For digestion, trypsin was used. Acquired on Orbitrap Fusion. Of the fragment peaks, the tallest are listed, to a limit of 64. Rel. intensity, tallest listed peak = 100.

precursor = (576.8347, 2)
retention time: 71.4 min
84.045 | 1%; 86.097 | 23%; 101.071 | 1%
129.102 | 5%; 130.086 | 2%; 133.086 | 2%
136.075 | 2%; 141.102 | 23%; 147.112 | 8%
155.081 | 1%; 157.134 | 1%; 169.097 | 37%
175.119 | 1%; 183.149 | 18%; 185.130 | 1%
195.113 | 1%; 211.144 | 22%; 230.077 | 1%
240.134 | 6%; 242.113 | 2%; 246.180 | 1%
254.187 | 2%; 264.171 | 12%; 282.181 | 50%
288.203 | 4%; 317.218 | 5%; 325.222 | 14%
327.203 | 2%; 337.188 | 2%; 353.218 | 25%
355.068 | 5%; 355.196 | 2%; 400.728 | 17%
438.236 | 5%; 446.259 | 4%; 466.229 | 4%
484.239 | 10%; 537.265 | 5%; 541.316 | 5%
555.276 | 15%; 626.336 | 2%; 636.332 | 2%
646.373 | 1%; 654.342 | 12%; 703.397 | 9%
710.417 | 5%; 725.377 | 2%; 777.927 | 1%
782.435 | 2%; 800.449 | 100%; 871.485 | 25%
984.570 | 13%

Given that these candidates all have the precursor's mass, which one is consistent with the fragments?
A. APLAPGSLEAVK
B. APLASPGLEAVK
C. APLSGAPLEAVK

A. Matches among the b and y ions: 14 for A, 12 for B and 9 for C.

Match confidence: confident, 99%
Explained peaks: {"imm. E-H2O": 84.045, "imm. L/I": 86.097, "y1-H2O": 129.102, "y1-NH3": 130.086, "a2": 141.102, "y1": 147.112, "int. PG": 155.081, "int. LA-CO": 157.134, "b2": 169.097, "int. PL-CO": 183.149, "int. LA": 185.130, "int. PL": 211.144, "int. PGS": 242.113, "y2": 246.180, "a3": 254.187, "b3-H2O": 264.171, "b3": 282.181, "y3": 317.218, "a4": 325.222, "b4": 353.218, "int. PGSL": 355.196, "y8++": 400.728, "y4": 446.259, "int. PGSLE": 484.239, "y11++": 541.316, "int. PGSLEA": 555.276, "y6": 646.373, "y7": 703.397, "y8-H2O": 782.435, "y8": 800.449, "y9": 871.485, "y10": 984.570}